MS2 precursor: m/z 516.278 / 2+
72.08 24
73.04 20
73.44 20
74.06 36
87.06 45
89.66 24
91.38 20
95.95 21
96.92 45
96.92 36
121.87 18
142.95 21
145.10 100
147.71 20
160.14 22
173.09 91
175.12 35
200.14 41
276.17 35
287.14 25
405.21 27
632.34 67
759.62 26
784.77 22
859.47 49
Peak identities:
y1 175.12
y2 276.17
y3 405.21
y5 632.34
y7 859.47
b2 173.09
b3 287.14
a1 74.06
a2 145.10
immonium N 87.06
Ranking:
1. TANLNLETR | 0.99
PTMs: none
Molecular formula: C42H74N14O16
Calculated mass: 1030.5407 Da
Intensity explained: 57%
Backbone bonds with an ion: 6 of 8
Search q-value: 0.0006
Order taken from the database: T1-A2, N5-L6

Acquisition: Species: Homo sapiens. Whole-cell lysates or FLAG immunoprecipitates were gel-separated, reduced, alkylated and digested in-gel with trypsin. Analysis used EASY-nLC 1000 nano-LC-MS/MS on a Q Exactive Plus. Conditions of this sample: strain: HEK293; material: cultured cells; genotype: expressing wild-type SELENON (FLAG-tagged); treatment: sodium selenite; dose: 1 µM; extract: FLAG immunoprecipitation, gel-separated. The proteins underwent trypsin digestion. The method of fragmentation was HCD.